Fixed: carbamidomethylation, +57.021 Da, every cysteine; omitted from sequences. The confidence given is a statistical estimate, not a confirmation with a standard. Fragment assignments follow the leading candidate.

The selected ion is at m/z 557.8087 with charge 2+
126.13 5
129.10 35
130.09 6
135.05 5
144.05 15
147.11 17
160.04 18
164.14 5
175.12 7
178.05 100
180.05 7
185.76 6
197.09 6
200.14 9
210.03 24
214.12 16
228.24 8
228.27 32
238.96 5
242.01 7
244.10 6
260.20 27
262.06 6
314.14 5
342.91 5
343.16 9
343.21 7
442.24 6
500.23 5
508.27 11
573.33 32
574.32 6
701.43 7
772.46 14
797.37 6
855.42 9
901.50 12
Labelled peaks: 147.11 y(1) +K, 260.20 y(2) +L, 573.33 y(5) +PTD, 701.43 y(6) +K, 772.46 y(7) +A, 901.50 y(8) +E, 508.27 y(9)^2 +N, 214.12 b(2) +VN, 343.16 b(3) +E, 855.42 b(8), 129.10 y(1)-18, 130.09 y(1)-17, 197.09 b(2)-17, 314.14 int. PTD
What it could be: {"VNEAKPTDLK": "99%"}
Formula: C48H83N13O17 | Mass error: -0.1 ppm | Matched intensity: 41% | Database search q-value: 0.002 | Neutral mass: 1113.603 Da | Cleavage: one end was not made by the enzyme | Residues the ladder does not order: P6-D8

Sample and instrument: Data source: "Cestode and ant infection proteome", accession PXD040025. Taxon: Temnothorax nylanderi. The study asks how the cestode Anomotaenia brevis changes its ant intermediate host Temnothorax nylanderi, which lives longer and changes behaviour and colour when infected. Haemolymph proteomes of infected ants and uninfected ants were compared to find parasite-secreted proteins and shifts in host proteins. Protein digestion was performed with trypsin. Recorded with HCD fragmentation (instrument: Q Exactive HF).